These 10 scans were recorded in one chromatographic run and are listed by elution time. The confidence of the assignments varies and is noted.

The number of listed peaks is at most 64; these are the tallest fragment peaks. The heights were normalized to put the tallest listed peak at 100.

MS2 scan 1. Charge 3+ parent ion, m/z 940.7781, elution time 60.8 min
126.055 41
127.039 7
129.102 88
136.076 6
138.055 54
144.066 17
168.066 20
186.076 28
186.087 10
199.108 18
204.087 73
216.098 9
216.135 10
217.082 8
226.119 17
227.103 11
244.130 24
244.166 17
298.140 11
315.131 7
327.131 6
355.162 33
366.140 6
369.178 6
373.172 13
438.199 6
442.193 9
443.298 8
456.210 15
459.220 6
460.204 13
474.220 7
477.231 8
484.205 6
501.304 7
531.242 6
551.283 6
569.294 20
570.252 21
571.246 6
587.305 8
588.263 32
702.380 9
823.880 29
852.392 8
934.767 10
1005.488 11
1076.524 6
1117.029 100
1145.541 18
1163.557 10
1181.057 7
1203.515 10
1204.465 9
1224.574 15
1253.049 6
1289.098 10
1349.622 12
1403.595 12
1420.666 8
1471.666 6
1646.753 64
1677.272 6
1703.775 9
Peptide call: [+57.0215]-VSESQPTSTSIPEAGESASTDSGDAKPK
Probability correct: 35%
Fragment assignments: 129.102 a1; 199.108 internal PT; 216.098 internal SQ; 216.135 a2; 217.082 internal SE; 226.119 b2-H2O; 227.103 internal PE; 244.130 b2; 244.166 y2; 298.140 internal PEA; 355.162 b3-H2O; 373.172 b3; 442.193 b4-H2O; 443.298 y4; 460.204 b4; 474.220 internal PTSTS; 484.205 internal PEAGE; 570.252 b5-H2O; 587.305 internal PTSTSI; 588.263 b5; 702.380 y7; 823.880 y17 2+; 934.767 precursor-H2O 3+; 1005.488 y10; 1076.524 y11; 1117.029 y23 2+; 1145.541 y12-H2O; 1163.557 y12; 1181.057 y24 2+; 1224.574 y25 2+; 1349.622 y14; 1420.666 y15; 1646.753 y17

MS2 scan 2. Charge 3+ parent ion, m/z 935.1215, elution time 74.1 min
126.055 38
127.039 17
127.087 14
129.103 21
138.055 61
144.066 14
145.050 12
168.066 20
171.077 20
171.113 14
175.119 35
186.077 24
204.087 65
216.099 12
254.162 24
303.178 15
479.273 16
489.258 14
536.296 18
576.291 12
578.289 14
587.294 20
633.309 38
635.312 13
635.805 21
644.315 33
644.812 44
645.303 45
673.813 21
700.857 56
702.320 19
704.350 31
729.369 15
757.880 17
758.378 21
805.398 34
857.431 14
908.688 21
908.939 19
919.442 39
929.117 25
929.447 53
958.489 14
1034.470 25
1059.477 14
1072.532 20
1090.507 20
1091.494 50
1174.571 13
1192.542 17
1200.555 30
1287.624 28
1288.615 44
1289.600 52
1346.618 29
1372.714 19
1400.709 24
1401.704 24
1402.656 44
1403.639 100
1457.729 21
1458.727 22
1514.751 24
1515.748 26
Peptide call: RPPQGPPGGGGNTNIGGPTGN[+0.9840]NTAGSWQR
Probability correct: 95%
Error: +8.7 ppm | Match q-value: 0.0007 | Taxon: Bombyx mori
Fragment assignments: 171.113 internal IG; 175.119 y1; 216.099 internal NT; 254.162 b2; 303.178 y2; 479.273 b4; 489.258 y3; 536.296 b5; 576.291 y4; 578.289 b13-H2O 2+; 587.294 b13 2+; 633.309 y5; 635.312 b14-H2O 2+; 635.805 b14-NH3 2+; 644.315 b14 2+; 644.812 b14 2+ iso1; 645.303 y12 2+; 673.813 y13 2+; 700.857 b15 2+; 702.320 y14 2+; 704.350 y6; 729.369 b16 2+; 757.880 b17 2+; 758.378 b17 2+ iso1; 805.398 y7; 919.442 y8; 929.117 precursor-H2O 3+; 929.447 precursor-NH3 3+; 958.489 b11; 1034.470 y9; 1072.532 b12; 1091.494 y10; 1192.542 y11; 1287.624 b14; 1289.600 y12; 1346.618 y13; 1372.714 a15; 1400.709 b15; 1401.704 b15 iso1; 1403.639 y14; 1457.729 b16; 1458.727 b16 iso1; 1514.751 b17; 1515.748 b17 iso1

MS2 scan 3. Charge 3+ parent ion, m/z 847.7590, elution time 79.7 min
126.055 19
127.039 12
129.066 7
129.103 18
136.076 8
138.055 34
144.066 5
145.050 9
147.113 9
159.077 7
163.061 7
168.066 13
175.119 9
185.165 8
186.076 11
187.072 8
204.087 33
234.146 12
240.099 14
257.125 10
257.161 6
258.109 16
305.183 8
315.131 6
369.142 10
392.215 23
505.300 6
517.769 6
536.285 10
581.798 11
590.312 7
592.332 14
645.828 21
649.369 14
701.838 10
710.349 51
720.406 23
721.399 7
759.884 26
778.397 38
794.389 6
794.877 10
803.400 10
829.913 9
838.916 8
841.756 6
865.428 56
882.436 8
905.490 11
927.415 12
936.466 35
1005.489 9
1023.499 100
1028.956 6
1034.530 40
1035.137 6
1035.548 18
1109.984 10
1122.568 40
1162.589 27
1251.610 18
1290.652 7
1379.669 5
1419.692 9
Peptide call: IVEH[+57.0215]LAQGEQQEVSASGESLSASK
Probability correct: 60%
Other candidates: IVE[+57.0215]HLAQGEQQEVSASGESLSASK - 10%
Positional isomers that this scan does not fully resolve.
Fragment assignments for the leading candidate: 129.103 y1-H2O; 147.113 y1; 159.077 internal SA; 185.165 a2; 187.072 internal GE; 234.146 y2; 240.099 internal EQ-H2O; 257.125 internal QQ; 258.109 internal EQ; 305.183 y3; 315.131 internal QGE; 392.215 y4; 505.300 y5; 517.769 b9 2+; 536.285 b4; 581.798 b10 2+; 592.332 y6; 645.828 b11 2+; 649.369 b5; 701.838 b12-NH3 2+; 710.349 b12 2+; 720.406 b6; 759.884 b13 2+; 778.397 y8; 794.389 b14-H2O 2+; 803.400 b14 2+; 829.913 b15-H2O 2+; 838.916 b15 2+; 841.756 precursor-H2O 3+; 865.428 y9; 882.436 b16 2+; 905.490 b8; 936.466 y10; 1005.489 y11-H2O; 1023.499 y11; 1034.530 b9; 1122.568 y12; 1162.589 b10; 1251.610 y13; 1290.652 b11; 1379.669 y14; 1419.692 b12

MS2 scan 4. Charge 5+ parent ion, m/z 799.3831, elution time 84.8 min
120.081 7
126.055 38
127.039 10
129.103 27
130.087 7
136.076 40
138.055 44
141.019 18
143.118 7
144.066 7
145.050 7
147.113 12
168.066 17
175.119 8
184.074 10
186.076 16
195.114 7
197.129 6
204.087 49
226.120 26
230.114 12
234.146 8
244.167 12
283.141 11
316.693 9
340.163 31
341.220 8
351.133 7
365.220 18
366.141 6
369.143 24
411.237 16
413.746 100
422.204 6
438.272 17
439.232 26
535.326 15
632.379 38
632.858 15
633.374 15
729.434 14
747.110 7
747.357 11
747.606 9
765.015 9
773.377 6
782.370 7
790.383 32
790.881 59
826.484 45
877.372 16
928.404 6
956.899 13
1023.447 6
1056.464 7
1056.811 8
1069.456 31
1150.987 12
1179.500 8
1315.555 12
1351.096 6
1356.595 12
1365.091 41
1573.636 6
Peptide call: SAED[+14.0157]HEQANYGGYHPQGGPQYGSQGVPQGGVPPPPPPPK
Probability correct: 15%
Other candidates: SAEDHE[+14.0157]QANYGGYHPQGGPQYGSQGVPQGGVPPPPPPPK - 10%; SAE[+14.0157]DHEQANYGGYHPQGGPQYGSQGVPQGGVPPPPPPPK - 10%
Positional isomers that this scan does not fully resolve.
Fragment assignments for the leading candidate: 129.103 y1-H2O; 130.087 y1-NH3; 136.076 immonium Y; 147.113 y1; 195.114 internal PP; 197.129 internal VP; 226.120 internal PQ; 244.167 y2; 283.141 internal PQG; 316.693 y6 2+; 340.163 internal PQGG; 341.220 y3; 365.220 y7 2+; 413.746 y8 2+; 438.272 y4; 439.232 internal PQGGV; 535.326 y5; 632.379 y6; 632.858 y13 2+; 729.434 y7; 826.484 y8; 877.372 b25 3+; 956.899 b18 2+; 1023.447 b30 3+; 1056.464 b31 3+; 1069.456 b20 2+; 1150.987 b21 2+; 1179.500 b22 2+; 1315.555 b25 2+; 1365.091 b26 2+; 1573.636 b14

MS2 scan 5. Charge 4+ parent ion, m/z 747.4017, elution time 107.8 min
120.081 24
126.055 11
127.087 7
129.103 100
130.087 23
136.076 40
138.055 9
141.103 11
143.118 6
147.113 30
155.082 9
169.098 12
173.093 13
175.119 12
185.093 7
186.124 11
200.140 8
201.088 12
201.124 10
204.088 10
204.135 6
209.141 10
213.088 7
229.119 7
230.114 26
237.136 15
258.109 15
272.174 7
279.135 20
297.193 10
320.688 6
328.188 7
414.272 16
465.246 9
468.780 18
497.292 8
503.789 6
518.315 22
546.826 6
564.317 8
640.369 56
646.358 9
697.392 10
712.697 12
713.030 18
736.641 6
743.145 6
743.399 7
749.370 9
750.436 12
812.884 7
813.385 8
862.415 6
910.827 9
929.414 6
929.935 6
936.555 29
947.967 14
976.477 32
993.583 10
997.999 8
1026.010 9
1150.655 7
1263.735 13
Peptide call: no peptide assigned

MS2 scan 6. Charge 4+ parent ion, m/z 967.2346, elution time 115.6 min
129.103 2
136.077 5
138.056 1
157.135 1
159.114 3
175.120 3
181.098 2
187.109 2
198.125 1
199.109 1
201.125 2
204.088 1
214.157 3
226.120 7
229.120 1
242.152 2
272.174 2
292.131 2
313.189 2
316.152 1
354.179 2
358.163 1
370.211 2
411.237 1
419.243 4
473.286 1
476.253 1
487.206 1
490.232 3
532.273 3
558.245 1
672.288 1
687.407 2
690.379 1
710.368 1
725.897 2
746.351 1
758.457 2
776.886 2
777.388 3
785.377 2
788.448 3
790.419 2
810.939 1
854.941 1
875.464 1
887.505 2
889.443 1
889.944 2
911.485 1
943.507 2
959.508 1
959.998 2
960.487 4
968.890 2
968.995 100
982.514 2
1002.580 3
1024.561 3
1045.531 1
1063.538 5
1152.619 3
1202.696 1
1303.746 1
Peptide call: unidentified

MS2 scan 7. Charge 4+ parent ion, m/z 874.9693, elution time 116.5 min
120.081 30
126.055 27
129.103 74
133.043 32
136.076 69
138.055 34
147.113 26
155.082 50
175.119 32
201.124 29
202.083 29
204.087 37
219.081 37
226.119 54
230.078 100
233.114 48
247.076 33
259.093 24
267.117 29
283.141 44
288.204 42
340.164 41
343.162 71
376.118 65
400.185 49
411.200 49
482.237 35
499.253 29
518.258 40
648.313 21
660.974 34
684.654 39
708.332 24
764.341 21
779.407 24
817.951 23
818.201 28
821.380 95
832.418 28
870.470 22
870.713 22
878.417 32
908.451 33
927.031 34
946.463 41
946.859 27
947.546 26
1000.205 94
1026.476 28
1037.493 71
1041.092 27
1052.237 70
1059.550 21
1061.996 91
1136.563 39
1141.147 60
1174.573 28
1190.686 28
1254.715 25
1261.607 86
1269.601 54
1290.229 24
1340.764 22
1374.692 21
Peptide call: NDLGVC[+57.0215]SATAQVTVLDKPSRPEK[+57.0215]PLTVSDITK
Probability correct: 10%
Other candidates: NDLGVC[+57.0215]SATAQVTVLDKPSRPE[+57.0215]KPLTVSDITK - 10%; NDLGVC[+57.0215]SATAQVTVLDK[+57.0215]PSRPEKPLTVSDITK - 10%; NDLGVC[+57.0215]SATAQVTVLDKPSRPEKPLTVSD[+57.0215]ITK - 10%
Positional isomers that this scan does not fully resolve.
Fragment assignments for the leading candidate: 129.103 y1-H2O; 133.043 immonium C(cam); 147.113 y1; 202.083 a2; 230.078 b2; 343.162 b3; 400.185 b4; 499.253 b5; 870.470 precursor-H2O 4+; 870.713 precursor-NH3 4+; 927.031 y16 2+; 946.859 y26 3+; 1000.205 y27 3+; 1041.092 y18 2+; 1052.237 y29 3+; 1141.147 y20 2+; 1190.686 y21 2+; 1254.715 y22 2+; 1290.229 y23 2+; 1340.764 y24 2+

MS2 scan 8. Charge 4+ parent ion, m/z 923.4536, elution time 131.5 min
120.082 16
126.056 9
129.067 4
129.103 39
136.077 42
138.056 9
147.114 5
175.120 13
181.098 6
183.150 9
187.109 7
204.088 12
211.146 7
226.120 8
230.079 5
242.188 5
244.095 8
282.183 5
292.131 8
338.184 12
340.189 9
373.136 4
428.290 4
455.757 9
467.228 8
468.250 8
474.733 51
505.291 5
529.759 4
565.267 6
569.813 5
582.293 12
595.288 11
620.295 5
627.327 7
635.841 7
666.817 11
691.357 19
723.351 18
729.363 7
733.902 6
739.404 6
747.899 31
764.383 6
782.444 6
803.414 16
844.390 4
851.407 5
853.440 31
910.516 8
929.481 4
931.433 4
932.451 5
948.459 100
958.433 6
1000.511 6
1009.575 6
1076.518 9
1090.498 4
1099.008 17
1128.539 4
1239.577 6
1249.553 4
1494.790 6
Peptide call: VSLKPEQQVEDQLPLEQN[+0.9840]FNNYQPQQQEYR
Probability correct: 30%
Other candidates: VSLKPEQQVEDQLPLEQNFN[+0.9840]NYQPQQQEYR - 25%; VSLKPEQQVEDQLPLEQNFNN[+0.9840]YQPQQQEYR - 25%; VSLKPEQQVEDQLPLEQ[+0.9840]NFNNYQPQQQEYR - 10%
Positional isomers that this scan does not fully resolve.
Taxon: Bombyx mori
Fragment assignments for the leading candidate: 120.082 immonium F; 136.077 immonium Y; 175.120 y1; 183.150 internal LP-CO; 187.109 b2; 211.146 internal LP; 226.120 internal QP; 242.188 internal LK; 244.095 internal DQ; 282.183 b3-H2O; 292.131 internal YQ; 338.184 y2; 340.189 internal PLE; 373.136 internal EDQ; 428.290 b4; 455.757 b8 2+; 467.228 y3; 468.250 internal PLEQ; 474.733 y7 2+; 505.291 b9 2+; 529.759 y8-H2O 2+; 569.813 b10 2+; 582.293 internal PEQQV; 595.288 y4; 620.295 y9 2+; 627.327 b11 2+; 691.357 b12 2+; 723.351 y5; 747.899 b13 2+; 782.444 b7; 851.407 y6; 931.433 y7-NH3; 948.459 y7; 1009.575 b9; 1076.518 y8; 1090.498 y17-NH3 2+; 1099.008 y17 2+; 1239.577 y9; 1494.790 b13

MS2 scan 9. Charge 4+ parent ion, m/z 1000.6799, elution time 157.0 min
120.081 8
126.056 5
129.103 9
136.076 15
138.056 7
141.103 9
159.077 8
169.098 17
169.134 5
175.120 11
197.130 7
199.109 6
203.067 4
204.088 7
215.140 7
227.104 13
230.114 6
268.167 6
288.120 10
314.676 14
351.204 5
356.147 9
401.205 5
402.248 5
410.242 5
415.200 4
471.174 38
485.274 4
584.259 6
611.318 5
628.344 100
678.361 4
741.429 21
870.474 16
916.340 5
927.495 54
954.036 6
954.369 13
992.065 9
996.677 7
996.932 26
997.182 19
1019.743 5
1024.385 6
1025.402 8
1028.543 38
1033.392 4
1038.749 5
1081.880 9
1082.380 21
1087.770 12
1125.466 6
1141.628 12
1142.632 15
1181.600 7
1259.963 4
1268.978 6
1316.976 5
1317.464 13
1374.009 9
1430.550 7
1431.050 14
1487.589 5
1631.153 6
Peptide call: SDS[+79.9663]DDDEKDEKTSDEEEGAPEEDLLLTGEIPENLR
Probability correct: 35%
Other candidates: SDSDDDEKDEKTS[+79.9663]DEEEGAPEEDLLLTGEIPENLR - 30%; SDSDDDEKDEKT[+79.9663]SDEEEGAPEEDLLLTGEIPENLR - 10%; S[+79.9663]DSDDDEKDEKTSDEEEGAPEEDLLLTGEIPENLR - 5%
Positional isomers that this scan does not fully resolve.
Fragment assignments for the leading candidate: 175.120 y1; 203.067 b2; 288.120 internal TGE; 314.676 y5 2+; 356.147 internal PEE; 401.205 internal LTGE; 402.248 y3; 471.174 internal PEED; 584.259 internal PEEDL; 611.318 y5-NH3; 628.344 y5; 741.429 y6; 870.474 y7; 927.495 y8; 1028.543 y9; 1081.880 b19 2+; 1082.380 b19 2+ iso1; 1141.628 y10; 1142.632 y10 iso1; 1316.976 b23 2+

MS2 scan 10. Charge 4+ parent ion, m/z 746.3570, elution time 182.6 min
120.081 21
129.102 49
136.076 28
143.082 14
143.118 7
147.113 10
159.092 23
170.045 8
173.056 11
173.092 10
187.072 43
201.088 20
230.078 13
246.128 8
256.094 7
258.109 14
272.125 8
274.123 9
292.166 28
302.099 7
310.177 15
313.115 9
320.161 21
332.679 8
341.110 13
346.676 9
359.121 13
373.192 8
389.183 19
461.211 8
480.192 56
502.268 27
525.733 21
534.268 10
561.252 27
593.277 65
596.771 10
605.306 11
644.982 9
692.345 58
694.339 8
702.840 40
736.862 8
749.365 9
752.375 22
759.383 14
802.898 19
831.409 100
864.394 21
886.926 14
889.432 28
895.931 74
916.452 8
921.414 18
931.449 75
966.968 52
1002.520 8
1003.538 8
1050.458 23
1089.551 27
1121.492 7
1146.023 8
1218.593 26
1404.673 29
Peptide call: [+57.0215]-VYC[+57.0215]LVGDGEAAEGSIWESLHFASHYK
Probability correct: 75%
Fragment assignments: 120.081 immonium F; 129.102 a1; 136.076 immonium Y; 143.082 internal AA; 147.113 y1; 159.092 immonium W; 173.056 internal GD; 173.092 internal EA-CO; 187.072 internal GE; 201.088 internal EA; 230.078 internal GDG; 246.128 internal C[+57.0215]L-CO; 258.109 internal GEA; 272.125 internal VGD; 274.123 internal C[+57.0215]L; 292.166 a2; 302.099 internal DGE; 310.177 y2; 320.161 b2; 359.121 internal GDGE; 373.192 internal C[+57.0215]LV; 480.192 b3; 534.268 y4; 593.277 b4; 605.306 y5; 644.982 y17 3+; 692.345 b5; 702.840 y11 2+; 749.365 b6; 752.375 y6; 759.383 y12 2+; 802.898 y13 2+; 831.409 y14 2+; 864.394 b7; 886.926 y15-H2O 2+; 889.432 y7; 895.931 y15 2+; 921.414 b8; 931.449 y16 2+; 966.968 y17 2+; 1002.520 y8; 1050.458 b9; 1089.551 y9; 1121.492 b10; 1146.023 y21 2+; 1218.593 y10; 1404.673 y11

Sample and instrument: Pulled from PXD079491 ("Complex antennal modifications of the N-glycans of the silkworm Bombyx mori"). The specimen is from Bombyx mori. The sample: extract: HILIC glycopeptide enrichment, trypsin in-solution digest. The digesting enzyme was trypsin. Spectra were acquired by HCD fragmentation; the instrument was Q Exactive HF.